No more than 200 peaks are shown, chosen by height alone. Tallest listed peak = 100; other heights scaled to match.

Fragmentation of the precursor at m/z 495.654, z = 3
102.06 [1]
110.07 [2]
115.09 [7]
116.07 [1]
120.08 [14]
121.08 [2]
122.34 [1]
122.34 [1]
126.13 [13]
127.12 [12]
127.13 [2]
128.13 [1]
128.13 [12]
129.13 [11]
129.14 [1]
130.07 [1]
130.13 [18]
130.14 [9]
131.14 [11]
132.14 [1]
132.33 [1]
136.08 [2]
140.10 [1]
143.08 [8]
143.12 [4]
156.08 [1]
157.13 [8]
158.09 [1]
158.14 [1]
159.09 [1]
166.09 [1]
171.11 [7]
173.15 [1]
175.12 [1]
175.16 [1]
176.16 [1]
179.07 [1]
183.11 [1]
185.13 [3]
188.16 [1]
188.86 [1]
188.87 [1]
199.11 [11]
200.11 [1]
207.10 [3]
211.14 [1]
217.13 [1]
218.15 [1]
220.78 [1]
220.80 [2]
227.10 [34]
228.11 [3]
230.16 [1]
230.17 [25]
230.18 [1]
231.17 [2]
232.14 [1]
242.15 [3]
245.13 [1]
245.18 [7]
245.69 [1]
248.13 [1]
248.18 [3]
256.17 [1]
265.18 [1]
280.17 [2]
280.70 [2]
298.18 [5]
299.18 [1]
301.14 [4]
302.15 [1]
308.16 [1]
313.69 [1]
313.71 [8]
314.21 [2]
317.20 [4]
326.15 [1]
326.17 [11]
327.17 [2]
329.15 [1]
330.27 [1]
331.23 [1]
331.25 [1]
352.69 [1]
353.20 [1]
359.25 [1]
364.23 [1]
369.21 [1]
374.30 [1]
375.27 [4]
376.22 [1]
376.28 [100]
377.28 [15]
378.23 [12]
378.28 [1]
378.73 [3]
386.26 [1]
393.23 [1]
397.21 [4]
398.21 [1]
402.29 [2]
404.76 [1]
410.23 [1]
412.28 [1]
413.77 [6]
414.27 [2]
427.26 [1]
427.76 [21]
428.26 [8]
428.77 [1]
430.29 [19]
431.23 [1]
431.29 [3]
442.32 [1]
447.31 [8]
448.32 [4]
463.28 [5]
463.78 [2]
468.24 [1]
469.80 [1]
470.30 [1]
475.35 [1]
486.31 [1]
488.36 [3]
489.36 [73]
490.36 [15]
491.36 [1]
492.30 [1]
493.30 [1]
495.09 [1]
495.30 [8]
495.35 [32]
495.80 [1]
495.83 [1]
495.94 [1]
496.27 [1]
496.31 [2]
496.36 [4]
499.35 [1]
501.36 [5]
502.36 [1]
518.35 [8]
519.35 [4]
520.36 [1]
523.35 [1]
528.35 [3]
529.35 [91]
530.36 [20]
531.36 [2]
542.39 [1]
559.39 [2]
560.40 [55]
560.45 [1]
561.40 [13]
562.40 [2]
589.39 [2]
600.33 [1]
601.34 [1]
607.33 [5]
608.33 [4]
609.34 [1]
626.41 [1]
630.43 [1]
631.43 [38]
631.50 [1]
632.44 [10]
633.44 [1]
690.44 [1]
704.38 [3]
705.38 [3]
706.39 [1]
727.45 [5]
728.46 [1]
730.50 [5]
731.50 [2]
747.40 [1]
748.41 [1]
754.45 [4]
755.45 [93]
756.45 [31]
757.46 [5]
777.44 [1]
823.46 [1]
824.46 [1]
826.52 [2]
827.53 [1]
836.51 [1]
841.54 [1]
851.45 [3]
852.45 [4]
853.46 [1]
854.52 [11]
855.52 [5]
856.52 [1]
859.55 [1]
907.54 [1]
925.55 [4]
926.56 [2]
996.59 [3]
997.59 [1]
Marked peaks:
376.28: y1 +K[TMT6plex]
489.36: y2 +L
245.18: y2^2+
560.40: y3 +A
280.70: y3^2+
631.43: y4 +A
730.50: y5 +V
859.55: y6 +E
317.20: b1 +[TMT6plex]-S
430.29: b2 +L
529.35: b3 +V
626.41: b4 +P
755.45: b5 +E
854.52: b6 +V
925.55: b7 +A
996.59: b8 +A
359.25: y1-17
542.39: y3-18
841.54: y6-18
469.80: y7-18^2+
412.28: b2-18
836.51: b6-18
907.54: b7-18
402.29: a2
501.36: a3
727.45: a5
826.52: a6
115.09: int AA-28
143.08: int AA
143.12: int VA-28
157.13: int AL-28
171.11: int VA
185.13: int AL
199.11: int PE-28
227.10: int PE
242.15: int VAA
256.17: int AAL
308.16: int VPE-18
326.17: int VPE
397.21: int PEVA
468.24: int PEVAA
102.06: imm. E
230.17: tag ion
126.13: tag reporter
127.12: tag reporter
127.13: tag reporter
128.13: tag reporter
128.13: tag reporter
129.13: tag reporter
129.14: tag reporter
130.13: tag reporter
130.14: tag reporter
131.14: tag reporter
132.14: tag reporter M+1
158.14: int AL-28 M+1
200.11: int PE-28 M+1
228.11: int PE M+1
231.17: tag ion M+1
245.69: y2^2+ M+1
327.17: int VPE M+1
377.28: y1 M+1
378.28: y1 M+2
398.21: int PEVA M+1
431.29: b2 M+1
470.30: y7-18^2+ M+1
490.36: y2 M+1
491.36: y2 M+2
502.36: a3 M+1
530.36: b3 M+1
531.36: b3 M+2
561.40: y3 M+1
562.40: y3 M+2
632.44: y4 M+1
633.44: y4 M+2
728.46: a5 M+1
731.50: y5 M+1
756.45: b5 M+1
757.46: b5 M+2
827.53: a6 M+1
855.52: b6 M+1
856.52: b6 M+2
926.56: b7 M+1
997.59: b8 M+1
Top hit: [TMT6plex]-SLVPEVAALK[TMT6plex], very high
PTMs: a TMT 6/10/11-plex tag on the N-terminus and a TMT 6/10/11-plex tag on K10
Calculated mass: 1483.9380 Da
Intensity explained: 76%
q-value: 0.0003
Protein: HD family phosphohydrolase (DQK91_03820, A0A6P1ZL16)
Position in protein: 222-231
Species: Oceanidesulfovibrio marinus
Neutral mass: 1483.940 Da
Termini: one end was not made by the enzyme

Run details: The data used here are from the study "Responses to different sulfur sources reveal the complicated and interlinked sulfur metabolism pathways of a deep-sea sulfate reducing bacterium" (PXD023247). organism=Oceanidesulfovibrio marinus. The digestion used trypsin. Spectra were acquired by HCD fragmentation; the instrument was Q Exactive Plus.